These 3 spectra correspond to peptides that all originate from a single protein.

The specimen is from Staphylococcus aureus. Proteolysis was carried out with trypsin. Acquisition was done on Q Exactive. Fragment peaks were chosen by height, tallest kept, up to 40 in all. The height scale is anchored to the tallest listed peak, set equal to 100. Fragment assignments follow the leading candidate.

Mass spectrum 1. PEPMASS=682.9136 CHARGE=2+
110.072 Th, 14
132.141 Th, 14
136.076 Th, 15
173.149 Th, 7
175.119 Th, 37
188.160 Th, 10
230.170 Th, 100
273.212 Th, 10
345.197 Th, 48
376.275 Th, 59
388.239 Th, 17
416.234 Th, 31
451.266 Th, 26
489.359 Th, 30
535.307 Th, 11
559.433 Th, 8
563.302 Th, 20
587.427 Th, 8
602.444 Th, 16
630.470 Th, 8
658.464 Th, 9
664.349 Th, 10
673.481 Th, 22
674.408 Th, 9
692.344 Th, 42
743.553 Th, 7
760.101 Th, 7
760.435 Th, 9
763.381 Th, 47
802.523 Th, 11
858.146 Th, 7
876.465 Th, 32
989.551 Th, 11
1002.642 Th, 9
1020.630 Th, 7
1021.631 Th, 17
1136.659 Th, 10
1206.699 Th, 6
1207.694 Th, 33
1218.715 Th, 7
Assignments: 376.275 y1 +K[+229.1629], 489.359 y2 +I, 602.444 y3 +L, 673.481 y4 +A, 802.523 y5 +E, 1020.630 y7 +AF, 345.197 b1 +[+229.1629]-D, 416.234 b2 +A, 563.302 b3 +F, 692.344 b4 +E, 763.381 b5 +A, 876.465 b6 +L, 989.551 b7 +I, 388.239 a2, 535.307 a3, 664.349 a4, 230.170 whole tag
Proposed peptide: [+229.1629]-DAFEALIK[+229.1629]
Probability: 99%
Other candidates: none close

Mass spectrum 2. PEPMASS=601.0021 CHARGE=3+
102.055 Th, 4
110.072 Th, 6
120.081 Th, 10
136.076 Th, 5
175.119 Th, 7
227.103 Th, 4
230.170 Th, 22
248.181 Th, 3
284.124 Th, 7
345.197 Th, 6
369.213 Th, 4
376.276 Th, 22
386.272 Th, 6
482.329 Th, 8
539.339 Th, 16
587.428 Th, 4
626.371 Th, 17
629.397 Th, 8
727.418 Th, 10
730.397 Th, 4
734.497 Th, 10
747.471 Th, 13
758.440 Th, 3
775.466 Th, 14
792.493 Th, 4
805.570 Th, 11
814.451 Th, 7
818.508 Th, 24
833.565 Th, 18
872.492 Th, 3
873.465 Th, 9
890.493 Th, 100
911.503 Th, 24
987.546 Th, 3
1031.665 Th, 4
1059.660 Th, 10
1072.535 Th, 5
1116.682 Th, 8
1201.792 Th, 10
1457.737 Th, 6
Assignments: 376.276 y1 +K[+229.1629], 539.339 y2 +Y, 626.371 y3 +S, 727.418 y4 +T, 814.451 y5 +S, 911.503 y6 +P, 386.272 b1 +[+229.1629]-R, 775.466 b4 +IFE, 890.493 b5 +D, 987.546 b6 +P, 482.329 b2-NH3, 629.397 b3-NH3, 758.440 b4-NH3, 873.465 b5-NH3, 747.471 a4, 102.055 immonium E, 120.081 immonium F, 136.076 immonium Y, 230.170 whole tag
Proposed peptide: [+229.1629]-RIFEDPSTSYK[+229.1629]
Probability: 99%
Other candidates: none close

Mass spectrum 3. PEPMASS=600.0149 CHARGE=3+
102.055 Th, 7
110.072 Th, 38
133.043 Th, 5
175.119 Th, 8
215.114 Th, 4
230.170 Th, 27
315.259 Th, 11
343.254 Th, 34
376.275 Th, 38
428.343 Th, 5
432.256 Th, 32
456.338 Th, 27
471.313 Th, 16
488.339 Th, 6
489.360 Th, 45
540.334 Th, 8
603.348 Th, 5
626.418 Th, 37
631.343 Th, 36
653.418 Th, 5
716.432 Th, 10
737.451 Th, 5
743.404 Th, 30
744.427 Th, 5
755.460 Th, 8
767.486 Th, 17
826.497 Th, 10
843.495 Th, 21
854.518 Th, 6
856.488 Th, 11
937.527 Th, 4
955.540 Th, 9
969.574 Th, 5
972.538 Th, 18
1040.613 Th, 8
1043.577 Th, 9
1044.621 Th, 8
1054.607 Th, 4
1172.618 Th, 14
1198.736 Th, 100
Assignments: 376.275 y1 +K[+229.1629], 489.360 y2 +L, 626.418 y3 +H, 755.460 y4 +E, 826.497 y5 +A, 955.540 y6 +E, 1054.607 y7 +V, 343.254 b1 +[+229.1629]-I, 471.313 b2 +Q, 631.343 b3 +C[+57.0215], 744.427 b4 +I, 843.495 b5 +V, 972.538 b6 +E, 1043.577 b7 +A, 1172.618 b8 +E, 737.451 y4-H2O, 937.527 y6-H2O, 315.259 a1, 603.348 a3, 716.432 a4, 102.055 immonium E, 110.072 immonium H, 133.043 immonium C(cam), 230.170 whole tag
Proposed peptide: [+229.1629]-IQC[+57.0215]IVEAEHLK[+229.1629]
Probability: 99%
Other candidates: none close

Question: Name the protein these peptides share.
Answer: Guanylate kinase (gmk, P65219).

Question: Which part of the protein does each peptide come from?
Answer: RIFEDPSTSYK (25-35), DAFEALIK (61-68), IQCIVEAEHLK (180-190).

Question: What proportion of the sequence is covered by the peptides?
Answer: 30 of the 207 residues, or 14%.